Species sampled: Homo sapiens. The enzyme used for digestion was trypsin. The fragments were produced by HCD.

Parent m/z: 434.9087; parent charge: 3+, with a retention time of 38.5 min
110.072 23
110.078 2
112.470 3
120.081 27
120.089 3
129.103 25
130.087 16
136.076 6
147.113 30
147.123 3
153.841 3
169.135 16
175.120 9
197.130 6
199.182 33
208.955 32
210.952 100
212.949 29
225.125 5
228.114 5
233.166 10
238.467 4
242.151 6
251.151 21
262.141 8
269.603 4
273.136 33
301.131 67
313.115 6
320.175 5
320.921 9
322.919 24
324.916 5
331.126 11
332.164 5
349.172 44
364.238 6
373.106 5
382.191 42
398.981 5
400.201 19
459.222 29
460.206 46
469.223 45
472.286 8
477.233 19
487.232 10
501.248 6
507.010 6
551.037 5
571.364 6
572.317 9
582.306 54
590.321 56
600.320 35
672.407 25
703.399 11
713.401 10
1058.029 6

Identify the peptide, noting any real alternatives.
HYVSILLQSDK, 99%

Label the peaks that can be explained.
  301.13 b2
  590.32 y5
  582.31 b5-18
  460.21 y4-17
  469.22 b4-18
  349.17 y3
  382.19 b3-18
  600.32 b5
  273.14 a2
  147.11 y1
  459.22 y4-18
  129.10 y1-18
  110.07 immonium H
  477.23 y4
  400.20 b3
  130.09 y1-17
  331.13 int. QSD
  703.40 y6
  487.23 b4
  713.40 b6
  262.14 y2
  313.12 int. QSD-18
  242.15 int. LQ
  136.08 immonium Y